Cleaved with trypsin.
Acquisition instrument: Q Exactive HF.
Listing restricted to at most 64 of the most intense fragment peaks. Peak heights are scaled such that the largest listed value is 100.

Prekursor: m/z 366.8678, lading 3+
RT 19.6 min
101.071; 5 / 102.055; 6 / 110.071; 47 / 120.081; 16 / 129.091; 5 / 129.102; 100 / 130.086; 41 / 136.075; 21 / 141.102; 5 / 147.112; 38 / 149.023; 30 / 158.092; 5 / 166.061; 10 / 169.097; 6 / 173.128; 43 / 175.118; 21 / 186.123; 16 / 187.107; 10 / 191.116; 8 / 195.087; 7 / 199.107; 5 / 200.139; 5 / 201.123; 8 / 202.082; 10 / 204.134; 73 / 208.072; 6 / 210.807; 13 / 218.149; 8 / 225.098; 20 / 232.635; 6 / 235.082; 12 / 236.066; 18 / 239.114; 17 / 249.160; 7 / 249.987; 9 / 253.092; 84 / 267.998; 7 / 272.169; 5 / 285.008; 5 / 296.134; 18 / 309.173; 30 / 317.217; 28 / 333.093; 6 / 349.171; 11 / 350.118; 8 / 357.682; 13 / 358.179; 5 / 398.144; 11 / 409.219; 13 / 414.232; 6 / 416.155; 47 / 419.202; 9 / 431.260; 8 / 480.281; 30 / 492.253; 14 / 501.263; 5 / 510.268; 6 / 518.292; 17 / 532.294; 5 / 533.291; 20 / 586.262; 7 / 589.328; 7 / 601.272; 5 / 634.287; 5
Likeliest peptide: THGLTASNLGK
P(correct): 99%
Modifications: none | Calculated monoisotopic mass: 1097.5829 Da | Precursor mass error: -1.2 ppm | Explained intensity: 42% | Cleavages seen: 9 of 10 | Neutral mass: 1097.582 Da
Fragment annotation:
* 110.071 = imm(H)
* 129.102 = y1-H2O
* 130.086 = y1-NH3
* 147.112 = y1
* 186.123 = y2-H2O
* 187.107 = y2-NH3
* 204.134 = y2
* 239.114 = b2
* 296.134 = b3
* 317.217 = y3
* 409.219 = b4
* 414.232 = y4-NH3
* 431.260 = y4
* 492.253 = b5-H2O
* 501.263 = y5-NH3
* 510.268 = b5
* 518.292 = y5
* 589.328 = y6